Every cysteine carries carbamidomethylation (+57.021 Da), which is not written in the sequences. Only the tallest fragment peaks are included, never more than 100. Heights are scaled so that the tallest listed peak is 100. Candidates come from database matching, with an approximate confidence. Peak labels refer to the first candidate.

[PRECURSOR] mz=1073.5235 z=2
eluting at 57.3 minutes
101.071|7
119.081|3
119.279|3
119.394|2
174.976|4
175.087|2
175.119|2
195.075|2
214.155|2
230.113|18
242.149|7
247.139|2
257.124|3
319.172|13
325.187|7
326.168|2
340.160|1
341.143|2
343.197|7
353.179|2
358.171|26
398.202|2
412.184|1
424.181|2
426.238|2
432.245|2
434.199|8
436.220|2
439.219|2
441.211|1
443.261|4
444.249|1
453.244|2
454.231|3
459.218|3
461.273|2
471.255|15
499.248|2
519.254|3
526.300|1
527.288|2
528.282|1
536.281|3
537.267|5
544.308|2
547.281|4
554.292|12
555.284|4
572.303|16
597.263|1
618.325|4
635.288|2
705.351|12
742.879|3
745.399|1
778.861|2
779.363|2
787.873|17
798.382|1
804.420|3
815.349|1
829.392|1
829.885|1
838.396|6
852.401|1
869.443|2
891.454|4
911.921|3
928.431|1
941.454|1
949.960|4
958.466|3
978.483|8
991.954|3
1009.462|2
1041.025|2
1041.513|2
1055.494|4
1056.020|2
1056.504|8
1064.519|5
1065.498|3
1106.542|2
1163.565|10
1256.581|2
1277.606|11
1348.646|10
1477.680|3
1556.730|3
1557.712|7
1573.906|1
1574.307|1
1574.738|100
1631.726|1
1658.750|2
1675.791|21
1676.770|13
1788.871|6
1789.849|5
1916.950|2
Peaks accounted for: 175.12 = y1; 319.17 = y3; 434.20 = y4; 547.28 = y5; 618.33 = y6; 705.35 = y7; 804.42 = y8; 891.45 = y9; 978.48 = y10; 1106.54 = y11; 1163.57 = y12; 1277.61 = y13; 1348.65 = y14; 1477.68 = y15; 1574.74 = y16; 787.87 = y16²⁺; 1675.79 = y17; 838.40 = y17²⁺; 1788.87 = y18; 230.11 = b2; 358.17 = b3; 471.26 = b4; 572.30 = b5; 869.44 = b8; 1556.73 = y16-H2O; 1557.71 = y16-NH3; 778.86 = y16-H2O²⁺; 779.36 = y16-NH3²⁺; 1658.75 = y17-NH3; 829.39 = y17-H2O²⁺; 829.89 = y17-NH3²⁺; 949.96 = y19-H2O²⁺; 340.16 = b3-H2O; 341.14 = b3-NH3; 453.24 = b4-H2O; 454.23 = b4-NH3; 554.29 = b5-H2O; 852.40 = b8-NH3; 443.26 = a4; 544.31 = a5; 1064.52 = precursor-H2O²⁺; 214.16 = QL-CO internal; 242.15 = QL internal; 257.12 = QQ internal; 325.19 = QLT-H2O internal; 343.20 = QLT internal; 412.18 = PEAN internal; 597.26 = PEANGQ internal; 101.07 = Imm-Q
Sequences that fit: {"TQQLTPEANGQSSVSALN[Deamidated]GSR": 0.99}
Molecular formula: C86H144N28O36
Precursor error: +1.2 ppm
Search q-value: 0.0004
Observed mass: 2145.032 Da
Order not shown by the fragments: T1-Q2, G19-S20

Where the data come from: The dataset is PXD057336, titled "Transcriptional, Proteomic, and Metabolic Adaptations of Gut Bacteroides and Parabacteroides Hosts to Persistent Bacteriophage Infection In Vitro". The proteins had been digested by trypsin. Mass spectrometer: Orbitrap Exploris 480. Fragmentation method: HCD.